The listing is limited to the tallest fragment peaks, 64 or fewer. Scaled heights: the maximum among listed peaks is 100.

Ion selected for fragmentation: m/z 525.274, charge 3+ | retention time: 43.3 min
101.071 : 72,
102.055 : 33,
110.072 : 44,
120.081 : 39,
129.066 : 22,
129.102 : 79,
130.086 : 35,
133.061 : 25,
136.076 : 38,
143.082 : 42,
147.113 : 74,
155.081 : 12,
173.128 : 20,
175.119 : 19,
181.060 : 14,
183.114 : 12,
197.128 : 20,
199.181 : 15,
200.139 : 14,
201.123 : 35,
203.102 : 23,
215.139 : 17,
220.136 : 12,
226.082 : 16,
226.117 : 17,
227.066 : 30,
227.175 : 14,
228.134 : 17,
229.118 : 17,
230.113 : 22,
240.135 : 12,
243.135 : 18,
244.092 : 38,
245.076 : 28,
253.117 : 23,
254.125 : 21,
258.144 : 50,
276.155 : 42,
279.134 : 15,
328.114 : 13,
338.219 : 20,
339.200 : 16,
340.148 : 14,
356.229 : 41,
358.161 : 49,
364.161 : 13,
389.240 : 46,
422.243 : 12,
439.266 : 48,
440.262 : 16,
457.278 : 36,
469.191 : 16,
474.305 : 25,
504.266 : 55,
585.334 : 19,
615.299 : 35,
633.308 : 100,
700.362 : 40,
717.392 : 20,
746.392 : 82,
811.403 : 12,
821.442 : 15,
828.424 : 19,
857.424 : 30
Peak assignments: 147.113 [y1] | 276.155 [y2] | 389.240 [y3] | 504.266 [y4] | 633.308 [y5] | 746.392 [y6] | 356.229 [b3] | 457.278 [b4] | 585.334 [b5] | 700.362 [b6] | 828.424 [b7] | 129.102 [y1-H2O] | 130.086 [y1-NH3] | 258.144 [y2-H2O] | 615.299 [y5-H2O] | 857.424 [y7-NH3] | 226.117 [b2-NH3] | 338.219 [b3-H2O] | 339.200 [b3-NH3] | 439.266 [b4-H2O] | 220.136 [b4-H2O(2+)] | 197.128 [internal LT-H2O] | 200.139 [internal NL-CO] | 201.123 [internal DL-CO] | 215.139 [internal LT] | 227.066 [internal ED-H2O] | 228.134 [internal NL] | 229.118 [internal DL] | 230.113 [internal TQ] | 243.135 [internal LE] | 244.092 [internal QD] | 245.076 [internal ED] | 340.148 [internal LED-H2O] | 358.161 [internal LED] | 101.071 [immonium Q] | 102.055 [immonium E]
Rank 1: KNLTQDQLEDLEK (very strong)
Modifications: none; Formula: C66H112N18O26; Theoretical neutral mass: 1572.7995 Da; Intensity explained: 70%; Bond coverage: 10 of 12; Protein: Nucleolar protein 56 (Nop56, Q8IGT5); Location: 222-234; Measured neutral mass: 1572.800 Da; Order not shown by the fragments: K1-L3

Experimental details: Sample species: Drosophila melanogaster. The digesting enzyme was trypsin. Data were collected with HCD fragmentation on Q Exactive.